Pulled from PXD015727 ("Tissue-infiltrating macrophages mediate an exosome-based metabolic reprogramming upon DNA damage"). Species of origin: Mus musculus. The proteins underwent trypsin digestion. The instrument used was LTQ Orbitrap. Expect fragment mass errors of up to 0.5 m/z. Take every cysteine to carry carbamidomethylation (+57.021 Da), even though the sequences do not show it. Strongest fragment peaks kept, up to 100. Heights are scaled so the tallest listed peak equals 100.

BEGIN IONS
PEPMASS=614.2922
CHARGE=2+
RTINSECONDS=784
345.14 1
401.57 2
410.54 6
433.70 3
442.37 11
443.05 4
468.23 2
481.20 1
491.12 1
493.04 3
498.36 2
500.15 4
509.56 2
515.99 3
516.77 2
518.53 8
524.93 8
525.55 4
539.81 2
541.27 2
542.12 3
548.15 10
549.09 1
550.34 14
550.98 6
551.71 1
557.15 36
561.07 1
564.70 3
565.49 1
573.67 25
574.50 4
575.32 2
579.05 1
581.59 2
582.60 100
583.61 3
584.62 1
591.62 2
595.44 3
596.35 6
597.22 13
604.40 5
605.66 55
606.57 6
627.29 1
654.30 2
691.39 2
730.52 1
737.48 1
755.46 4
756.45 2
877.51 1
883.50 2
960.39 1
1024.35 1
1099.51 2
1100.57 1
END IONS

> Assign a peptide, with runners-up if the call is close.
DNDKTRFM[+15.9949]GK, firm

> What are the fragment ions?
y6 (755.46), y7^2 (442.37), y9^2 or b5-NH3 (557.15), parent-H2O^2 (605.66), y6 13C (756.45)

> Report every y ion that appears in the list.
y6 and y7.

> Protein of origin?
Alpha-enolase (Eno1, P17182), residues 51 to 60; the same sequence is also encoded elsewhere (other genes: 1).

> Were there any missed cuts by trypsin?
2 found, after K4 and R6.